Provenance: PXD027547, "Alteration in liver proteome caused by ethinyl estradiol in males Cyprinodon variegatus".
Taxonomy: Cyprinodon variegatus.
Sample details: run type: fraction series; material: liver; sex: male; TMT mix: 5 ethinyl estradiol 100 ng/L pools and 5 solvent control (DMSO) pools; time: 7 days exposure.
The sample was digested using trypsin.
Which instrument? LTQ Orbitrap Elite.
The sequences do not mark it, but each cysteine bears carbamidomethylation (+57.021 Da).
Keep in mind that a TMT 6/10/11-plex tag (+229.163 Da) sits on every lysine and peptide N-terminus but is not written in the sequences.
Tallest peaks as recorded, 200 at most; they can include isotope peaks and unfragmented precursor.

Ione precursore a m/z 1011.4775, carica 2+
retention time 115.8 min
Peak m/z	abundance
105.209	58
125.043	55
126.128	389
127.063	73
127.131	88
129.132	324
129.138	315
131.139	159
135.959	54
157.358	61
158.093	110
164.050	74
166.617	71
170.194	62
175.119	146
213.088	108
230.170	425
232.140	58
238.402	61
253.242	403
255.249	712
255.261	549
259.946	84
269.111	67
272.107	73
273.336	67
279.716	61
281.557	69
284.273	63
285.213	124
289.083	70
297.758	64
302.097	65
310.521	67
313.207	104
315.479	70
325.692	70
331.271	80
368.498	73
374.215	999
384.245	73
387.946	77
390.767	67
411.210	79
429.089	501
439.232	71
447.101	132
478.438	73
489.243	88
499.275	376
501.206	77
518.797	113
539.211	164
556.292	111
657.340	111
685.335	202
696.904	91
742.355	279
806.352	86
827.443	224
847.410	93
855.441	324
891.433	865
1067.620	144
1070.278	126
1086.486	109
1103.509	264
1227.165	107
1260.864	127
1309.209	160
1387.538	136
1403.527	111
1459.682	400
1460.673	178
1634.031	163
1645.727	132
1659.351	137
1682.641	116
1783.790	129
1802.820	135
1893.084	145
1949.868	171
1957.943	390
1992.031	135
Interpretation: M[Oxidation]ADGEGLPDGMTLDAAGR [0.99]
PTMs: oxidation on M1; Mass error: +0.4 ppm; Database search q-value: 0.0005; Observed mass: 2020.940 Da
Assignments: 175.119 y1 | 232.140 y2 | 374.215 y4 | 489.243 y5 | 891.433 y9 | 1103.509 y11 | 1459.682 y15 | 1645.727 y17 | 806.352 b6 | 158.093 y1-NH3 | 1086.486 y11-NH3 | 384.245 b2-CH4SO | 499.275 b3-CH4SO | 556.292 b4-CH4SO | 685.335 b5-CH4SO | 742.355 b6-CH4SO | 855.441 b7-CH4SO | 302.097 internal DGE | 230.170 tag ion | 126.128 reporter | 127.131 reporter | 129.132 reporter | 129.138 reporter | 131.139 reporter | 1460.673 y15 isotope